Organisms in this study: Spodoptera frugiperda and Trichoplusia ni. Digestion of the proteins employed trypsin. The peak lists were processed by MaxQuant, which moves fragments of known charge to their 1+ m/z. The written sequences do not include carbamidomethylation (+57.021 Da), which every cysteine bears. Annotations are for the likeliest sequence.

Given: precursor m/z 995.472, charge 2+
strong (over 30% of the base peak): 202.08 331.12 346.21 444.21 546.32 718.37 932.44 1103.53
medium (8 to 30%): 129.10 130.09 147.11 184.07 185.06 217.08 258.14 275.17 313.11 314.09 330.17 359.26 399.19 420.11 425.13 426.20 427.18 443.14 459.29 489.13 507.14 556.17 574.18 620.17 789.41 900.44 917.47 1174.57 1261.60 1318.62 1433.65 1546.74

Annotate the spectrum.
y1 +K	147.11
y2 +Q	275.17
y3 +A	346.21
y4 +I	459.29
y5 +S	546.32
y7 +GD	718.37
y8 +A	789.41
y9 +Q	917.47
y11 +GE	1103.53
y12 +A	1174.57
y13 +S	1261.60
y14 +G	1318.62
y15 +D	1433.65
y16 +L	1546.74
b2 +NS	202.08
b3 +E	331.12
b4 +L	444.21
y1-H2O	129.10
y1-NH3	130.09
y2-NH3	258.14
y9-NH3	900.44
b2-H2O	184.07
b2-NH3	185.06
b3-H2O	313.11
b3-NH3	314.09
b4-H2O	426.20
b4-NH3	427.18
internal-SE	217.08
internal-SEL	330.17

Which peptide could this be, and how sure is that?
NSELLDGSAGEQAGDSIAQK, very high

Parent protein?
Arginyl-tRNA--protein transferase 1 (LOC118271692, A0A9R0D7R8, Spodoptera frugiperda), residues 149 to 168; number of other genes with the same peptide: 1.

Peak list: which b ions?
b2, b3 and b4.

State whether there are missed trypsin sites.
None.

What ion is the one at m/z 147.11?
For m/z 147.11, the assignment is y1: the last residue (K), charge 1+.